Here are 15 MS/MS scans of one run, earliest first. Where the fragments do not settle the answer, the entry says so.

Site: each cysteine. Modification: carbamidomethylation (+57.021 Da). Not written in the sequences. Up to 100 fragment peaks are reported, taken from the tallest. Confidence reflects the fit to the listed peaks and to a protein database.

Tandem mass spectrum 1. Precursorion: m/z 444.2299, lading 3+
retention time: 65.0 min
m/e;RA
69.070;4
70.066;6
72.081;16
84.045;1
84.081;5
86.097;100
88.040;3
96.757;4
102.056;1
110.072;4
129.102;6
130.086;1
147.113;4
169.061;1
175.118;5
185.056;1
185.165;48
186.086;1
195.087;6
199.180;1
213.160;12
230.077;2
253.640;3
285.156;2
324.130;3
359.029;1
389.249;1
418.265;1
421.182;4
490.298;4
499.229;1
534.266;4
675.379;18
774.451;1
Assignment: GHEPIIDGDLHK
Estimated confidence: 99%
Bonds covered: 6 of 11
Assignments: {"y1": 147.113, "y5++": 285.156, "b2": 195.087, "b3": 324.130, "b4": 421.182, "b5": 534.266, "y1-H2O": 129.102, "y1-NH3": 130.086, "imm. P": 70.066, "imm. E-H2O": 84.045, "imm. K-NH3": 84.081, "imm. L/I": 86.097, "imm. D": 88.040, "imm. E": 102.056, "imm. H": 110.072}

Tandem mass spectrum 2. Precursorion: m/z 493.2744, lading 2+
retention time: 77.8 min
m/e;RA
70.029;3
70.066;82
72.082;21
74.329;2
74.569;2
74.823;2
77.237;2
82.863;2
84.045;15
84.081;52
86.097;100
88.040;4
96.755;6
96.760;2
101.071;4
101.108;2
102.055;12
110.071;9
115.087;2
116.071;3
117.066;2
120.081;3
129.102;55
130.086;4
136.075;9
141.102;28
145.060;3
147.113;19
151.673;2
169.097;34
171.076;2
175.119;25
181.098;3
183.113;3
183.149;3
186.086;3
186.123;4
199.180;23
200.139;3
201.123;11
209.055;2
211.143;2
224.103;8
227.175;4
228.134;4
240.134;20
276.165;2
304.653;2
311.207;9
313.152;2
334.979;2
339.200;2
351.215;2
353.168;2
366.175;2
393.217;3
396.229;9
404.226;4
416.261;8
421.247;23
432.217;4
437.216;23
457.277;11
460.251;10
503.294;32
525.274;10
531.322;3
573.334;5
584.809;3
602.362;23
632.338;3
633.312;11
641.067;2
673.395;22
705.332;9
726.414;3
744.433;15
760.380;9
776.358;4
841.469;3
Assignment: GSPAAVSGLAR
Estimated confidence: 99%
Bonds covered: 7 of 10
Assignments: {"y1": 175.119, "y4": 416.261, "y5": 503.294, "y6": 602.362, "y7": 673.395, "y8": 744.433, "y9++": 421.247, "b2": 145.060, "b4": 313.152, "b3-H2O": 224.103, "b5-H2O": 366.175, "a2": 117.066, "internal PA-CO": 141.102, "internal PA": 169.097, "internal PAA": 240.134, "internal PAAV": 339.200, "imm. P": 70.066, "imm. V": 72.082, "imm. L/I": 86.097}

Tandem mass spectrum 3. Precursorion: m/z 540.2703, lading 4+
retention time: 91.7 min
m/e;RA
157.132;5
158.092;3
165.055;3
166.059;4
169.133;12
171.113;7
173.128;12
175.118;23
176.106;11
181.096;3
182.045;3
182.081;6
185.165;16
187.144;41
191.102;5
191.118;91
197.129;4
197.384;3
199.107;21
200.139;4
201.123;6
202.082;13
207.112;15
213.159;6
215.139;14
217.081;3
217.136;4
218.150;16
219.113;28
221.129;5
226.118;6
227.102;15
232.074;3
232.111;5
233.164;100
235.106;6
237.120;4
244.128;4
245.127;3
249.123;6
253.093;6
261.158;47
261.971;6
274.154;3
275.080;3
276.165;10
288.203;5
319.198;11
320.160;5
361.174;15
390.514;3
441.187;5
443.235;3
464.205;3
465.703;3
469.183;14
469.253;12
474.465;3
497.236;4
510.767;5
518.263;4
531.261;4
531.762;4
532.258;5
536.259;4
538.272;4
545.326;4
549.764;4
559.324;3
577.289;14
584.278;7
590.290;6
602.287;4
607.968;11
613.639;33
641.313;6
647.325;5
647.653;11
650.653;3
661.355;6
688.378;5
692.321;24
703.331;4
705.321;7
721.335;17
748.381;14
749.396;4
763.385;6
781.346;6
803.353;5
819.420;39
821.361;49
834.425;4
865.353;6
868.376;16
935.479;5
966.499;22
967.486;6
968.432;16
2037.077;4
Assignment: AFTPESGKEIYTLHDAHNK
Estimated confidence: 99%
Bonds covered: 11 of 18
Assignments: {"y2": 261.158, "y4": 469.253, "y5": 584.278, "y6": 721.335, "y6++": 361.174, "y7": 834.425, "y8": 935.479, "y9++": 549.764, "y13++": 763.385, "y14+++": 538.272, "y16+++": 613.639, "y17+++": 647.325, "b2": 219.113, "b3": 320.160, "y2-NH3": 244.128, "y3-NH3++": 191.102, "y6-H2O": 703.331, "a2": 191.118, "y17+++ 13C": 647.653}

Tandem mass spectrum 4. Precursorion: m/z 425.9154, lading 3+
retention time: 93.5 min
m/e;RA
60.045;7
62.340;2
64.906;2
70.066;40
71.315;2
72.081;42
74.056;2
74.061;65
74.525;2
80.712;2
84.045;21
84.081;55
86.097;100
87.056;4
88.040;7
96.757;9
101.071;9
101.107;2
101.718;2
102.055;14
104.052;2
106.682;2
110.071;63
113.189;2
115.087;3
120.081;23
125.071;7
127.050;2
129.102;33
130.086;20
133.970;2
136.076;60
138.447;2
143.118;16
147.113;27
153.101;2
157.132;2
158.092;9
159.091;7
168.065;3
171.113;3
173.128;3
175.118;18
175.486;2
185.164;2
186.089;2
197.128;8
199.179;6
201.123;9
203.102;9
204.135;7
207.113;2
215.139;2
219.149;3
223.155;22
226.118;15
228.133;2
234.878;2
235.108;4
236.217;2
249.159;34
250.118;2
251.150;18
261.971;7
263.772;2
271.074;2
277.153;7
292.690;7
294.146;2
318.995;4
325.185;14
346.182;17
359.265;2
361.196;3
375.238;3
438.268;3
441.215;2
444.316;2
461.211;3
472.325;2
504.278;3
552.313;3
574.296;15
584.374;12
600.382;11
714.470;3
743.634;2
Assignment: KFVESTPQVIK
Estimated confidence: 75%
Assignments: {"y1": 147.113, "y1++": 74.061, "y3": 359.265, "y5": 584.374, "y5++": 292.690, "b3": 375.238, "b4": 504.278, "y1-H2O": 129.102, "y1-NH3": 130.086, "a1": 101.107, "internal PQV": 325.185, "internal PQVI": 438.268, "imm. S": 60.045, "imm. P": 70.066, "imm. V": 72.081, "imm. E-H2O": 84.045, "imm. K-NH3": 84.081, "imm. L/I": 86.097, "imm. Q": 101.071, "imm. E": 102.055, "imm. F": 120.081}

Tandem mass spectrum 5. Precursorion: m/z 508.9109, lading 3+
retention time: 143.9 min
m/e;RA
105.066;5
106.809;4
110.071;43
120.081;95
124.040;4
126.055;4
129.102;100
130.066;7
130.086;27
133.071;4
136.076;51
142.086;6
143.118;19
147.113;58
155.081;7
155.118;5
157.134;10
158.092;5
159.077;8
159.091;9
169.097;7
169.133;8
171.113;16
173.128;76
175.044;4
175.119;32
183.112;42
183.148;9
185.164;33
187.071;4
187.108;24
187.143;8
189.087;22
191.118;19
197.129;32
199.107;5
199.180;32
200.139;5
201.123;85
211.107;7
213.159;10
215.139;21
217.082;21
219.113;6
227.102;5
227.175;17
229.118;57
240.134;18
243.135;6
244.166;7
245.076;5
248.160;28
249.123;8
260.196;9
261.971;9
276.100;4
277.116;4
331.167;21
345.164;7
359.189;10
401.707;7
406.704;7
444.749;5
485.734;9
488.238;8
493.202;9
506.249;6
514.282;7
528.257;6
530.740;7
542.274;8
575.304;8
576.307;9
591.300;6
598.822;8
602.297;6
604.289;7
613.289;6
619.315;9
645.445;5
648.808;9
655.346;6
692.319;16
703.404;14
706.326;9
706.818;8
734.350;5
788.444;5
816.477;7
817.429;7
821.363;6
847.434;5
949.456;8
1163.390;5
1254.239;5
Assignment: LDAFEKEWEETK
Estimated confidence: 99%
Bonds covered: 9 of 11
Assignments: {"y1": 147.113, "y2": 248.160, "y4": 506.249, "y5": 692.319, "y6": 821.363, "y7": 949.456, "y9++": 613.289, "y10++": 648.808, "y11++": 706.326, "b2": 229.118, "y1-H2O": 129.102, "y1-NH3": 130.086, "y3-H2O": 359.189, "y4-H2O": 488.238, "y9-H2O++": 604.289, "b2-H2O": 211.107, "a2": 201.123, "imm. F": 120.081, "imm. W": 159.091}

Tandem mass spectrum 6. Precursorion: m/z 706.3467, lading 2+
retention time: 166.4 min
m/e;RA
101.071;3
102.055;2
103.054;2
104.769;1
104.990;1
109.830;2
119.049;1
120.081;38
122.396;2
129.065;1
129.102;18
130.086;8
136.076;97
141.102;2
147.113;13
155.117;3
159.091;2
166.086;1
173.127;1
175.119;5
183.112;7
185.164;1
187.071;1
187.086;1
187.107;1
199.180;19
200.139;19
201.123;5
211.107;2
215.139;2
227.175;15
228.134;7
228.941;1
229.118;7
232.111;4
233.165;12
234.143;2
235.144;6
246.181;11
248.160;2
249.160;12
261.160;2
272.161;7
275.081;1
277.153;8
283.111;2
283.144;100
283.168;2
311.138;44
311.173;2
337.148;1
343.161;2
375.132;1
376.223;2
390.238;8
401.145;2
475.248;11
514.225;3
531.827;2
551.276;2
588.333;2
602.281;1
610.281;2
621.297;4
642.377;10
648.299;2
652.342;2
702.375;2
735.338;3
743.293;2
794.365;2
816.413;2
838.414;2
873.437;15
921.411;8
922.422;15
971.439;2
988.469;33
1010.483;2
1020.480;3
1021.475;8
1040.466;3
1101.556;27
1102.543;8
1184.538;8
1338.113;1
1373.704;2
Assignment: YFIDGNNINDVK
Estimated confidence: 99%
Bonds covered: 9 of 11
Assignments: {"y1": 147.113, "y2": 246.181, "y4": 475.248, "y5": 588.333, "y6": 702.375, "y7": 816.413, "y8": 873.437, "y9": 988.469, "y10": 1101.556, "y10++": 551.276, "b2": 311.138, "y1-H2O": 129.102, "y1-NH3": 130.086, "y9-NH3": 971.439, "a2": 283.144, "internal NI-CO": 200.139, "internal ID-CO": 201.123, "internal NI": 228.134, "internal ID": 229.118, "internal FI-CO": 233.165, "internal FI": 261.160, "internal IND": 343.161, "imm. F": 120.081, "imm. Y": 136.076}
Apparently also in the isolation window: ILYVWNGSQSSR [z=2] - y1 175.119, b2 227.175, b3 390.238, y6 621.297, y7 735.338, y8 921.411, y9 1020.480

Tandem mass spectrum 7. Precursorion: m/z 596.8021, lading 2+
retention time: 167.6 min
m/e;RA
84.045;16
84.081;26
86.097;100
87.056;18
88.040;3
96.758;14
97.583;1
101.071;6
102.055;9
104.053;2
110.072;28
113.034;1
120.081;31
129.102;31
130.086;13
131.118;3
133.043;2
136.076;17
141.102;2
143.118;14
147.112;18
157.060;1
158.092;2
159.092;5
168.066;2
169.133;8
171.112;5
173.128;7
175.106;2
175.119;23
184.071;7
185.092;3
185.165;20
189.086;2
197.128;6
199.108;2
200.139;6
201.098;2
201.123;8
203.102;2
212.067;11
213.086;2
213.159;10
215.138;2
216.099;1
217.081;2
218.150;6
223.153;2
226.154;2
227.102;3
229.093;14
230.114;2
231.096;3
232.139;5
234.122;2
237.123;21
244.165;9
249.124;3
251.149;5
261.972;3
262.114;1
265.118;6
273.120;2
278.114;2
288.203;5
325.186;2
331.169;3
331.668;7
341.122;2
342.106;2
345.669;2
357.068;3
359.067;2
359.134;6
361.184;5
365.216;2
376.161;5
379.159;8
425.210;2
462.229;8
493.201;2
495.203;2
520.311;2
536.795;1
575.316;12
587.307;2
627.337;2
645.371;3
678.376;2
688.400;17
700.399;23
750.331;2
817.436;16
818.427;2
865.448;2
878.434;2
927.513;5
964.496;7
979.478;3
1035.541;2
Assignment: NNFELLTADR
Estimated confidence: 99%
Bonds covered: 7 of 9
Assignments: {"y1": 175.119, "y3": 361.184, "y4": 462.229, "y5": 575.316, "y6": 688.400, "y7": 817.436, "b2": 229.093, "b3": 376.161, "y1-NH3": 158.092, "y2-NH3": 273.120, "b2-NH3": 212.067, "b3-NH3": 359.134, "a1": 87.056, "a2": 201.098, "imm. E-H2O": 84.045, "imm. L/I": 86.097, "imm. D": 88.040, "imm. E": 102.055, "imm. F": 120.081}

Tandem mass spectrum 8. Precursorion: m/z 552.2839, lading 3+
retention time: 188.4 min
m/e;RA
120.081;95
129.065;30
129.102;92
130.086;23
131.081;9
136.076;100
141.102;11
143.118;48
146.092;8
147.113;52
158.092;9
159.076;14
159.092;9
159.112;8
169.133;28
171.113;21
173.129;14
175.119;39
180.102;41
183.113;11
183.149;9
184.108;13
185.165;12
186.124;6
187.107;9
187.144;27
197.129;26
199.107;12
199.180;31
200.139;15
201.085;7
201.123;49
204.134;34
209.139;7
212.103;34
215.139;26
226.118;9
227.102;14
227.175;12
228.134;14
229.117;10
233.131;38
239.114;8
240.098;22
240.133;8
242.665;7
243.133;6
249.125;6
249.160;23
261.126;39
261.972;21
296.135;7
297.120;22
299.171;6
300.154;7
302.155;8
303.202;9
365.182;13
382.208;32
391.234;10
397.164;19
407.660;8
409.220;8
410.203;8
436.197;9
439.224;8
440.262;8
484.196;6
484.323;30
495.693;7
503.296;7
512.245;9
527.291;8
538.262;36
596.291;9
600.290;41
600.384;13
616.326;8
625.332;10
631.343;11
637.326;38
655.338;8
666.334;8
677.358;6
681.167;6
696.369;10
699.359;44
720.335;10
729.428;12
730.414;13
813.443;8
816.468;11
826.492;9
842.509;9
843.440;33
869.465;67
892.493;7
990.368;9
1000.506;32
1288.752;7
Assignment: QQGIEVMGLVCHVGK
Estimated confidence: 99%
Bonds covered: 8 of 14
Assignments: {"y1": 147.113, "y2": 204.134, "y3": 303.202, "y4": 440.262, "y5": 600.290, "y6": 699.359, "y8": 869.465, "y9": 1000.506, "b6": 655.338, "y1-H2O": 129.102, "y1-NH3": 130.086, "y2-H2O": 186.124, "y2-NH3": 187.107, "b2-H2O": 239.114, "b2-NH3": 240.098, "b3-H2O": 296.135, "b3-NH3": 297.120, "b4-H2O": 409.220, "b4-NH3": 410.203, "b5-H2O": 538.262, "b6-H2O": 637.326, "internal QGI": 299.171, "internal GIE": 300.154, "internal MGL": 302.155, "internal VCH": 397.164}

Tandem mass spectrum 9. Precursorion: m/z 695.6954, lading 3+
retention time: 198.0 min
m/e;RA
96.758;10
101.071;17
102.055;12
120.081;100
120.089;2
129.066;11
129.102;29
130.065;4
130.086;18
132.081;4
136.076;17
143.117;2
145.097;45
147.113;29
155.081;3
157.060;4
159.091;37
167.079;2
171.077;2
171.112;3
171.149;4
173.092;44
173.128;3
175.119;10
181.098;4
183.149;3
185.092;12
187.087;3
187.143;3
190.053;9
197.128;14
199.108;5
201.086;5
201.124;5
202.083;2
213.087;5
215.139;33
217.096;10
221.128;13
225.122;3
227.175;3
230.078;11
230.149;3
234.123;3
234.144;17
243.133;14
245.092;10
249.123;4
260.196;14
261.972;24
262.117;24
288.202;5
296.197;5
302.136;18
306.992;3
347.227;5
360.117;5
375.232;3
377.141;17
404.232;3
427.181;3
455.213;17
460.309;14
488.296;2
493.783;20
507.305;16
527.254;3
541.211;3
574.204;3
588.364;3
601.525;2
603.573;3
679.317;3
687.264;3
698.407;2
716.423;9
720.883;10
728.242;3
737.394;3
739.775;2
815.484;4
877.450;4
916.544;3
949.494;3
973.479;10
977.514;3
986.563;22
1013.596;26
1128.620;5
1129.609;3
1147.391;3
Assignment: TAEIETPLEDPRTGDSIIK
Estimated confidence: 90%
Bonds covered: 8 of 18
Assignments: {"y1": 147.113, "y2": 260.196, "y3++": 187.143, "y4": 460.309, "y9": 986.563, "y9++": 493.783, "y13++": 720.883, "b2": 173.092, "b3": 302.136, "y1-H2O": 129.102, "y1-NH3": 130.086, "b2-H2O": 155.081, "a2": 145.097, "internal PLED": 455.213, "internal PRTGD": 527.254, "imm. E": 102.055}
Apparently also in the isolation window: FNDPTVQQILSK [z=2] - y2 234.144, b2 262.117, y3 347.227, y8 916.544, y9 1013.596, y10 1128.620

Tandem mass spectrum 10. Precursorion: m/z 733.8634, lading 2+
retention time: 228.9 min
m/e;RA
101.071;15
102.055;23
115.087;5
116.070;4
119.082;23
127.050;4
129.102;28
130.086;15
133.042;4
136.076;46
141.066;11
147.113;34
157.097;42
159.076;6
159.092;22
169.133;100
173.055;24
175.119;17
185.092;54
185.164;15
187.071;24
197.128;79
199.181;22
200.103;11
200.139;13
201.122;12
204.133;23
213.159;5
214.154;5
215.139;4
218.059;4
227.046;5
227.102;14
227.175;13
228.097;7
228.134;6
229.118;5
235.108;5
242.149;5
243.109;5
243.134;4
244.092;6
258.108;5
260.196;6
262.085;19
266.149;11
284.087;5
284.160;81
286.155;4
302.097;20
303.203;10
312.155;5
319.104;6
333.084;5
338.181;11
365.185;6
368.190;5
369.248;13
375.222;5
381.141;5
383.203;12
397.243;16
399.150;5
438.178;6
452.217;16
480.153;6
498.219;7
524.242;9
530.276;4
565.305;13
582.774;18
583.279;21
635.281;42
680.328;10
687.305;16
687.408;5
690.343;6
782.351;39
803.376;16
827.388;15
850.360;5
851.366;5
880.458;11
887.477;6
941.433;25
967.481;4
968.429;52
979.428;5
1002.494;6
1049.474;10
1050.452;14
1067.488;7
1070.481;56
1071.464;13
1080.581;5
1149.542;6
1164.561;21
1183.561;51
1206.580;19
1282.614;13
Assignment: SPVIENFDLSSMK
Estimated confidence: 99%
Bonds covered: 11 of 12
Assignments: {"y1": 147.113, "y3": 365.185, "y4": 452.217, "y5": 565.305, "y6": 680.328, "y7": 827.388, "y8": 941.433, "y9": 1070.481, "y10": 1183.561, "y12++": 690.343, "b2": 185.092, "b3": 284.160, "b4": 397.243, "y1-H2O": 129.102, "y1-NH3": 130.086, "y10-H2O++": 583.279, "b3-H2O": 266.149, "a2": 157.097, "a4": 369.248, "imm. E": 102.055}
Apparently also in the isolation window: DGEPVWFGCDVGK [z=2] - b2 173.055, y2 204.133, b3 302.097, y3 303.203, b4 399.150, b5 498.219, y6 635.281, y7 782.351, y8 968.429, y9 1067.488

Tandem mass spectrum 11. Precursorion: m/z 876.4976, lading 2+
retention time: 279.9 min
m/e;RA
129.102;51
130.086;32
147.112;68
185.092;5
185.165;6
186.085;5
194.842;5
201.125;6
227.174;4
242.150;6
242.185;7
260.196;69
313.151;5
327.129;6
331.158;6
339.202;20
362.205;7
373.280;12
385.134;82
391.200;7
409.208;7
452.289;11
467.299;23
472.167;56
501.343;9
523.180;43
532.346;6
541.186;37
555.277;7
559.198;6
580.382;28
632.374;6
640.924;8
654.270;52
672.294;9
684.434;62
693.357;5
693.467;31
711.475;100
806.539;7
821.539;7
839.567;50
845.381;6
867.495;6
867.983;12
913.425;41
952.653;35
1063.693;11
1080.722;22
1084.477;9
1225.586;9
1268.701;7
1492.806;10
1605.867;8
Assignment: [Gln->pyro-Glu]-QSADSSLQLKPLGAILK
Estimated confidence: 99%
Bonds covered: 11 of 16
Assignments: {"y1": 147.112, "y2": 260.196, "y3": 373.280, "y5": 501.343, "y7": 711.475, "y8": 839.567, "y9": 952.653, "y10": 1080.722, "y12++": 640.924, "y13++": 684.434, "b4": 385.134, "b5": 472.167, "b6": 559.198, "b9": 913.425, "b15": 1492.806, "y1-H2O": 129.102, "y1-NH3": 130.086, "y2-H2O": 242.185, "y10-NH3": 1063.693, "y10-NH3++": 532.346, "b6-H2O": 541.186, "b7-H2O": 654.270, "parent-H2O++": 867.495, "parent-NH3++": 867.983, "internal SL": 201.125, "internal IL": 227.174, "internal LQ": 242.150, "internal PLGA": 339.202, "internal PLGAI": 452.289, "internal QLKP": 467.299}

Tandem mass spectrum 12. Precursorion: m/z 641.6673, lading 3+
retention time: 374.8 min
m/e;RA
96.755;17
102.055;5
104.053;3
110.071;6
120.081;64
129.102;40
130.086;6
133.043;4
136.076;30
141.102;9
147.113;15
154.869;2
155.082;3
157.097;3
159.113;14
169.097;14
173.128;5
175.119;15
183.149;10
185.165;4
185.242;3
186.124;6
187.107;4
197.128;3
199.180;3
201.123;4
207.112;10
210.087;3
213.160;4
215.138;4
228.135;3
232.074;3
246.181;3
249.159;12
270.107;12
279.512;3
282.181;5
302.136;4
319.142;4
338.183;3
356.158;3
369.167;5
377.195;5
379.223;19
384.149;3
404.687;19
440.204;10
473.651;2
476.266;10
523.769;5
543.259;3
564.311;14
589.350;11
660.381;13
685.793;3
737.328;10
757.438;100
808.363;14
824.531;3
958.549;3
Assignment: YACASALAASSLPALVMAR
Estimated confidence: 90%
Bonds covered: 8 of 18
Assignments: {"y1": 175.119, "y3": 377.195, "y4": 476.266, "y5": 589.350, "y6": 660.381, "y7": 757.438, "y7++": 379.223, "b7": 737.328, "b8": 808.363, "a2": 207.112, "internal LPA": 282.181, "imm. M": 104.053, "imm. C(cam)": 133.043, "imm. Y": 136.076}

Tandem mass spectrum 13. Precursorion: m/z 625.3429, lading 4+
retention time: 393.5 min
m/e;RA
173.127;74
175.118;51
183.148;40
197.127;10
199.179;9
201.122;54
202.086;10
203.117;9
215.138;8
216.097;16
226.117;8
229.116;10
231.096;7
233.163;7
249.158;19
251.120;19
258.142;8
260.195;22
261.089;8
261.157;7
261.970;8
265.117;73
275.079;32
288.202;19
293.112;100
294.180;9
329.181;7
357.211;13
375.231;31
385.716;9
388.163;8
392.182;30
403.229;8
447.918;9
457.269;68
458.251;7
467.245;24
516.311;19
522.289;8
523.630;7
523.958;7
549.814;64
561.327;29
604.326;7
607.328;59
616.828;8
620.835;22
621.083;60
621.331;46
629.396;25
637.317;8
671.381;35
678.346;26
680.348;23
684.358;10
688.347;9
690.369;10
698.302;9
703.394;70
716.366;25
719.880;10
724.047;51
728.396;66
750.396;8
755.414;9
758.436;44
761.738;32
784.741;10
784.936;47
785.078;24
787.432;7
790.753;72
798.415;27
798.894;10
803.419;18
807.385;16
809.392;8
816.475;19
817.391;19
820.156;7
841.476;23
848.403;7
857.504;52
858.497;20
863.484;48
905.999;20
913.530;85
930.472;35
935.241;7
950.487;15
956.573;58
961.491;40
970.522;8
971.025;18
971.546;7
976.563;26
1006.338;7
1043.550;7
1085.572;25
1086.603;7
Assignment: KSITEEELLNKDIIRPEDVTR
Estimated confidence: 99%
Bonds covered: 16 of 20
Assignments: {"y1": 175.118, "y3": 375.231, "y6": 716.366, "y8+++": 329.181, "y9++": 549.814, "y10++": 607.328, "y11++": 671.381, "y11+++": 447.918, "y12++": 728.396, "y13++": 784.936, "y13+++": 523.630, "y14++": 841.476, "y14+++": 561.327, "y15++": 905.999, "y16++": 970.522, "y17+++": 690.369, "y18++": 1085.572, "y18+++": 724.047, "y19+++": 761.738, "y20+++": 790.753, "b6": 688.347, "b7": 817.391, "b8": 930.472, "b9": 1043.550, "b9++": 522.289, "y12-NH3++": 719.880, "parent-H2O++++": 620.835, "parent-NH3++++": 621.083, "internal KDI": 357.211, "parent-NH3++++ 13C": 621.331, "y16++ 13C": 971.025}

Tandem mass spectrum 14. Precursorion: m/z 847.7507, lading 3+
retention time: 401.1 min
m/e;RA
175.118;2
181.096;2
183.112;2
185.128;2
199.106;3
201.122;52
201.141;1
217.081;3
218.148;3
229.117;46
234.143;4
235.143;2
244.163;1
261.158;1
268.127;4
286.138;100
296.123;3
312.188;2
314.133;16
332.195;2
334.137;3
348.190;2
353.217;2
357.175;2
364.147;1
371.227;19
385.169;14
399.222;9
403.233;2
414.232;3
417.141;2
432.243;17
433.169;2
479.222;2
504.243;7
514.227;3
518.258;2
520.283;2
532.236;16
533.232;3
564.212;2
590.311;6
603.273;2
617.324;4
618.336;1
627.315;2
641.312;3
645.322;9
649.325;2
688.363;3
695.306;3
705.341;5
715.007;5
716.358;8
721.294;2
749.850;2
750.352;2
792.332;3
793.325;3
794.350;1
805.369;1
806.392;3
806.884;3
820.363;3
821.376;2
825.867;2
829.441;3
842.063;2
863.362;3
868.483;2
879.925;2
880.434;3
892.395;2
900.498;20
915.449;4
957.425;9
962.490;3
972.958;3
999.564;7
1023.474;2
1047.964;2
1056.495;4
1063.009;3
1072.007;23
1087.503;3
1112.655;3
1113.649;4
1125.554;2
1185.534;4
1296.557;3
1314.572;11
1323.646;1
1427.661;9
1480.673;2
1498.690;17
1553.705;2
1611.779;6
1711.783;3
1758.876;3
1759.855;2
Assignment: DLGIPTDAFIAIEEVHDDGTPTSK
Estimated confidence: 99%
Bonds covered: 19 of 23
Assignments: {"y2": 234.143, "y4": 432.243, "y6": 590.311, "y7": 705.341, "y8": 820.363, "y9": 957.425, "y10": 1056.495, "y11": 1185.534, "y12": 1314.572, "y13": 1427.661, "y14": 1498.690, "y14++": 749.850, "y15": 1611.779, "y15++": 806.392, "y16++": 879.925, "y17++": 915.449, "y18++": 972.958, "y19++": 1023.474, "y20++": 1072.007, "b2": 229.117, "b3": 286.138, "b4": 399.222, "y4-H2O": 414.232, "y12-H2O": 1296.557, "y14-H2O": 1480.673, "y20-H2O++": 1063.009, "b3-H2O": 268.127, "a2": 201.122, "a4": 371.227, "parent-NH3+++": 842.063, "internal PT-H2O": 181.096, "internal IA": 185.128, "internal PT": 199.106, "internal TD": 217.081, "internal FI": 261.158, "internal PTD-H2O": 296.123, "internal IPT": 312.188, "internal PTD": 314.133, "internal AFI": 332.195, "internal DAF": 334.137, "internal GTPT": 357.175, "internal PTDA": 385.169, "internal AFIA": 403.233, "internal PTDAF": 532.236, "internal PTDAFI": 645.322, "y14++ 13C": 750.352, "y16++ 13C": 880.434}

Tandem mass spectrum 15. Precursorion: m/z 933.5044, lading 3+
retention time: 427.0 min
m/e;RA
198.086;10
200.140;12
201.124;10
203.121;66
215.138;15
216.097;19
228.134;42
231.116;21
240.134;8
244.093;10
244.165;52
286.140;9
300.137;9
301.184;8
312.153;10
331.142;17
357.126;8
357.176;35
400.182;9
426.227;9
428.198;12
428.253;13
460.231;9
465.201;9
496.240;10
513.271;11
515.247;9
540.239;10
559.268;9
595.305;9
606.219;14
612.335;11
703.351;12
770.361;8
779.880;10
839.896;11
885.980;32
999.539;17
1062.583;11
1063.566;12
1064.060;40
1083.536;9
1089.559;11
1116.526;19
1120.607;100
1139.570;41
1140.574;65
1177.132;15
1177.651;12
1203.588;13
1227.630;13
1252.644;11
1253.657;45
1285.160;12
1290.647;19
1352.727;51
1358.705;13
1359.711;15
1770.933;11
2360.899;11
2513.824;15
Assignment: VMNTLIENIAELVINSDKVLESEPK
Estimated confidence: 90%
Bonds covered: 8 of 24
Assignments: {"y2": 244.165, "y12": 1358.705, "y16": 1770.933, "y16++": 885.980, "y19++": 1064.060, "y20++": 1120.607, "y21++": 1177.132, "b2": 231.116, "b18++": 999.539, "y5-H2O++": 286.140, "y11-H2O": 1227.630, "b4-H2O": 428.198, "a2": 203.121, "internal IEN": 357.176, "y12 13C": 1359.711}

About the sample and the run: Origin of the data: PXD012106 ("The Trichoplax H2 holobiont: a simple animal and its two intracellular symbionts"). Biological source: Trichoplax sp. H2. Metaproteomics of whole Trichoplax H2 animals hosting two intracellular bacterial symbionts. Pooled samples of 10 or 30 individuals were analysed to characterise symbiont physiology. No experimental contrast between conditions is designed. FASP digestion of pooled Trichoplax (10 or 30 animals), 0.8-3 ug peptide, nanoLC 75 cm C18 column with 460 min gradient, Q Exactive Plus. Sample conditions: material: whole animals. Digest: trypsin. Note that fragmentation was by HCD.